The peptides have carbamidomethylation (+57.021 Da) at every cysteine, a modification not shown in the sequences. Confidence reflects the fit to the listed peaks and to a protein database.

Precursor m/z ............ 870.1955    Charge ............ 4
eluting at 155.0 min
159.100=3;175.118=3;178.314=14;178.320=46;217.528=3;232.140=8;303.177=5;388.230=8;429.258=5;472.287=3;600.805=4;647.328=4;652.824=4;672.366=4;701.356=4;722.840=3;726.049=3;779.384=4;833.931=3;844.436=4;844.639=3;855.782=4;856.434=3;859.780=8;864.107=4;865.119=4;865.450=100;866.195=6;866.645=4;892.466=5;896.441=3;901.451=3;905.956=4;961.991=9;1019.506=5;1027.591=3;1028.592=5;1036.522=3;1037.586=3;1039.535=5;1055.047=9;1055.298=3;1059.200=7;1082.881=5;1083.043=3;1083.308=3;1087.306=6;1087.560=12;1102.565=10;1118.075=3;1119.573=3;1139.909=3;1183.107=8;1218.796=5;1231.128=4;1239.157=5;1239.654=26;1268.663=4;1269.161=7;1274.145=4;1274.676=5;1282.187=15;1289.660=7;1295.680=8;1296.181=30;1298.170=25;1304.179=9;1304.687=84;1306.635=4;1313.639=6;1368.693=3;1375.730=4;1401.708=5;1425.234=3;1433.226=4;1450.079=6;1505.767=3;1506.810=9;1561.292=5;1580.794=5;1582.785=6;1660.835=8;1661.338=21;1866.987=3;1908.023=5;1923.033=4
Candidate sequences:
1. SPLNWDQLDNLKPQSGGPLLPQMSTLCIAAGR - fairly confident
Elemental formula: C151H245N43O47S2; Precursor mass error: -0.4 ppm; Explained intensity: 16%; Precursor neutral mass: 3476.753 Da; Residues the ladder does not order: S1-L3, N4-L11, K12-Q14, S15-G16, G17-L19, P21-M23, S24-L26, C27-I28
Fragment matches: c31^2+ 13C = 1661.338, b20^2+ = 1087.560, c31^2+ = 1660.835, y2 = 232.140, c11 = 1313.639, z29^2+ = 1582.785, c28^2+ = 1561.292, y3 = 303.177, c19^2+ = 1039.535, z13 = 1401.708, c16^2+ = 905.956, y12^2+ = 652.824, z13^2+ = 701.356, y8-NH3 = 844.436, y6 = 647.328, c23^2+ = 1274.145, c14^2+ = 833.931, y1 = 175.118, z5+H = 472.287, z1 = 159.100

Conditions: The sample: organism: Homo sapiens; method: Orbitrap Fusion Lumos, trypsin digest, EThcD. The proteins underwent trypsin digestion. Precursor fragmentation: EThcD.